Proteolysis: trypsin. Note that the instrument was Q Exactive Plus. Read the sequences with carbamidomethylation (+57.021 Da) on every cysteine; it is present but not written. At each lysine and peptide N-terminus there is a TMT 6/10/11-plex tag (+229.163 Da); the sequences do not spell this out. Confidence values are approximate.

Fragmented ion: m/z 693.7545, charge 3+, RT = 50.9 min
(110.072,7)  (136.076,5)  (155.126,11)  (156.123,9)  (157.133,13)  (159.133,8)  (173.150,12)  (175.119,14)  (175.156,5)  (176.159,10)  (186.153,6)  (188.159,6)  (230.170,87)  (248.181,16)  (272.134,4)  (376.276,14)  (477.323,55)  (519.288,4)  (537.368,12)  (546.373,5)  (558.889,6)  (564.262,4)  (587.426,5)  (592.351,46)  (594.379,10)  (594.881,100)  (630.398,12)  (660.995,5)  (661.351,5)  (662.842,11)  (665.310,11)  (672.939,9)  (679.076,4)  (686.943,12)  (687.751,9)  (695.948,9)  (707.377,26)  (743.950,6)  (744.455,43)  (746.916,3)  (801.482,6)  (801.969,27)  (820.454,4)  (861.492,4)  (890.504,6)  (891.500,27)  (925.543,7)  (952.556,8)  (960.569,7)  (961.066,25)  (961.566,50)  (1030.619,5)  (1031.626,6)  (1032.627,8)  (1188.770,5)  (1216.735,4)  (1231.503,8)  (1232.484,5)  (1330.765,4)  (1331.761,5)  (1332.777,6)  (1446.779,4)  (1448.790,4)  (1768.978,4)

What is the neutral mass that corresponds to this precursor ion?
2078.242 Da, from (m/z − 1.00728) × 3.

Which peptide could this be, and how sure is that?
KKEDALN[Deamidated]DTK
Confidence in the match: very strong, 99%
Other contenders: none

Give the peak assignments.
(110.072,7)[unassigned]  (136.076,5)[unassigned]  (155.126,11)[unassigned]  (156.123,9)[unassigned]  (157.133,13)[unassigned]  (159.133,8)[unassigned]  (173.150,12)[unassigned]  (175.119,14)[unassigned]  (175.156,5)[unassigned]  (176.159,10)[unassigned]  (186.153,6)[unassigned]  (188.159,6)[unassigned]  (230.170,87)[whole tag]  (248.181,16)[unassigned]  (272.134,4)[unassigned]  (376.276,14)[y1]  (477.323,55)[y2]  (519.288,4)[unassigned]  (537.368,12)[b3++]  (546.373,5)[unassigned]  (558.889,6)[unassigned]  (564.262,4)[unassigned]  (587.426,5)[b1]  (592.351,46)[y3]  (594.379,10)[unassigned]  (594.881,100)[b4++]  (630.398,12)[b5++]  (660.995,5)[unassigned]  (661.351,5)[unassigned]  (662.842,11)[unassigned]  (665.310,11)[unassigned]  (672.939,9)[unassigned]  (679.076,4)[unassigned]  (686.943,12)[b6++]  (687.751,9)[p-H2O+++]  (695.948,9)[unassigned]  (707.377,26)[y4]  (743.950,6)[unassigned]  (744.455,43)[b7++]  (746.916,3)[y9++]  (801.482,6)[unassigned]  (801.969,27)[b8++]  (820.454,4)[y5]  (861.492,4)[unassigned]  (890.504,6)[unassigned]  (891.500,27)[y6]  (925.543,7)[unassigned]  (952.556,8)[unassigned]  (960.569,7)[unassigned]  (961.066,25)[unassigned]  (961.566,50)[unassigned]  (1030.619,5)[unassigned]  (1031.626,6)[unassigned]  (1032.627,8)[unassigned]  (1188.770,5)[unassigned]  (1216.735,4)[unassigned]  (1231.503,8)[unassigned]  (1232.484,5)[unassigned]  (1330.765,4)[unassigned]  (1331.761,5)[unassigned]  (1332.777,6)[unassigned]  (1446.779,4)[unassigned]  (1448.790,4)[unassigned]  (1768.978,4)[unassigned]

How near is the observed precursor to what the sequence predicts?
The mass error is +1.1 ppm, as the calculated m/z is 693.7538.

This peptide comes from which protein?
Clusterin (CLU, P25473), residues 80 to 89.

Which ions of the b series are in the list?
b1, b3, b4, b5, b6, b7 and b8.

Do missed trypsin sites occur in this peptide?
The chain stayed uncut after K1 and K2, which makes 2.